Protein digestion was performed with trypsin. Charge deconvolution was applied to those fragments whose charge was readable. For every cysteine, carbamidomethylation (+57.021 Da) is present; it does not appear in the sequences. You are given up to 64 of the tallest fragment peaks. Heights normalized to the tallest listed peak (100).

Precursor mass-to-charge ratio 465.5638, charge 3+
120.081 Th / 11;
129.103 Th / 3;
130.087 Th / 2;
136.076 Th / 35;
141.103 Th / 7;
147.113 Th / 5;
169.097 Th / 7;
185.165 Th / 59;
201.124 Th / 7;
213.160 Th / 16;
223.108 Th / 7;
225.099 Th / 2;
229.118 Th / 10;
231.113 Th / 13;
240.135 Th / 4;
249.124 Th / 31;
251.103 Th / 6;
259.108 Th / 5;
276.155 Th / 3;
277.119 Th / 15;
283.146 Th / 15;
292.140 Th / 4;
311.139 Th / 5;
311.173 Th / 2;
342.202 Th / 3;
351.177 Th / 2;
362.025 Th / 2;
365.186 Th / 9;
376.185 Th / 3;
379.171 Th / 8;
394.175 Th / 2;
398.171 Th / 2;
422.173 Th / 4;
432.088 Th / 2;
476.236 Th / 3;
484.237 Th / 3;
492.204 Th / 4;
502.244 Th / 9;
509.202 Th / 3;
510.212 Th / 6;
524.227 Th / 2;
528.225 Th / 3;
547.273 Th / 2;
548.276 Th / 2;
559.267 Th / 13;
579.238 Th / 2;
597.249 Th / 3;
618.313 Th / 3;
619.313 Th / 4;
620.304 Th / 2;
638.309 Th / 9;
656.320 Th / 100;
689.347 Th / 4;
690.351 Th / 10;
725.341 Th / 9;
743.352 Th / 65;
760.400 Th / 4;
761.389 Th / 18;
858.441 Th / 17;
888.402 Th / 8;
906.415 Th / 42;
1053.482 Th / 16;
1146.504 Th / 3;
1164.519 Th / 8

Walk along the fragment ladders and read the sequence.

The precursor's neutral mass is 1393.670 Da, given m/z 465.5638 and charge 3+.

Here is the y series, read from the C-terminus and starting from water plus a proton (19.018):
y1 147.113: +128.095 = K
y3 365.186: +218.073 = a gap that could be A + M(+15.99), or M + S
y4 502.244: +137.058 = H
y5 559.267: +57.023 = G
y6 656.320: +97.053 = P
y7 743.352: +87.032 = S
y8 906.415: +163.063 = Y
y9 1053.482: +147.067 = F
Mass difference, last y ion to MH+: 341.19 = an unread stretch

Reading from the N-terminal end, the b series starts at a proton (1.007):
b2 213.160: +212.153 = a gap that could be L/I + V
b3 342.202: +129.042 = E

Together the steps give {212.153}EFYSPGH{218.073}K, with each open stretch written as its mass.

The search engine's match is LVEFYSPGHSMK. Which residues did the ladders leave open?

212.153: LV, 212.152 by calculation
218.073: SM, 218.073 by calculation
The peptide's calculated mass is 1393.670 Da.

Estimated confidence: 0.99
Fragment assignments: y6 at 656.320, y7 at 743.352, a2 at 185.165, y8 at 906.415, imm(Y) at 136.076, int EF-CO at 249.124, y9 at 1053.482, b2 at 213.160, int EF at 277.119, int FY-CO at 283.146, y5 at 559.267, imm(F) at 120.081, int VE at 229.118, y6-H2O at 638.309, y7-H2O at 725.341, y4 at 502.244, y3 at 365.186, y8-H2O at 888.402, y10-H2O at 1164.519, int SPGH at 379.171, int YS-CO at 223.108, int VE-CO at 201.124, int YS at 251.103, int PGHSM at 510.212, y1 at 147.113, int FY at 311.139, int EF-H2O at 259.108, int PGH at 292.140, b3 at 342.202, y4-H2O at 484.237, y1-H2O at 129.103, int VEF at 376.185, y1-NH3 at 130.087, int HS at 225.099, int FYS at 398.171